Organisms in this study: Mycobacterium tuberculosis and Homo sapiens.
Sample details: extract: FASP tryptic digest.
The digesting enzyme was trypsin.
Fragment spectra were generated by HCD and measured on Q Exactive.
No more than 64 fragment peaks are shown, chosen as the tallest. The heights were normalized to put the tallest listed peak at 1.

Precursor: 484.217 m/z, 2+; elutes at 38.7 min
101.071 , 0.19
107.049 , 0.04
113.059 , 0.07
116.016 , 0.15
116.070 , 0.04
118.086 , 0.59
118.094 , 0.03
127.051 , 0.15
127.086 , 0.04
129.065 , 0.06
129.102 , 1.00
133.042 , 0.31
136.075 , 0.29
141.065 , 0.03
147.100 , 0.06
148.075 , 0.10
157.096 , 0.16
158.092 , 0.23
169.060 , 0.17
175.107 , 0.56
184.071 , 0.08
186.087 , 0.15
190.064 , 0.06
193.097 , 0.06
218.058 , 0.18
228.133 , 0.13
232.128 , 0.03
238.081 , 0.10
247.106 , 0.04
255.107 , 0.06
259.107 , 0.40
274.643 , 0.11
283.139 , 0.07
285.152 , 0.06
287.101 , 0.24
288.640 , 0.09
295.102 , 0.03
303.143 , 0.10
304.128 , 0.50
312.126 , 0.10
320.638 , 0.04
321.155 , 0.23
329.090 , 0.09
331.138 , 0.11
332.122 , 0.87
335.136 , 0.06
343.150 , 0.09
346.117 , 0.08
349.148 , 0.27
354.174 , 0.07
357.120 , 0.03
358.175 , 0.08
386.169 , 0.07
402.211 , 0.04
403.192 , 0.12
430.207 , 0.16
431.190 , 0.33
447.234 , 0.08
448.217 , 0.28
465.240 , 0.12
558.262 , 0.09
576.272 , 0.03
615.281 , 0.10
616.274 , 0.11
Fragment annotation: 118.086 y1; 175.107 y2; 335.136 y3; 186.087 b1; 349.148 b2; 448.217 b3; 576.272 b4; 157.096 y2-H2O; 331.138 b2-H2O; 332.122 b2-NH3; 430.207 b3-H2O; 431.190 b3-NH3; 558.262 b4-H2O; 615.281 b5-H2O; 616.274 b5-NH3; 158.092 a1; 321.155 a2; 190.064 int. GC[+57.0215]-CO; 218.058 int. GC[+57.0215]; 228.133 int. VQ; 285.152 int. VQG; 346.117 int. QGC[+57.0215]; 101.071 imm. Q; 133.042 imm. C(cam); 136.075 imm. Y
Match: [+57.0215]-QYVQGC[+57.0215]GV
Estimated confidence: 0.65
Competing matches: -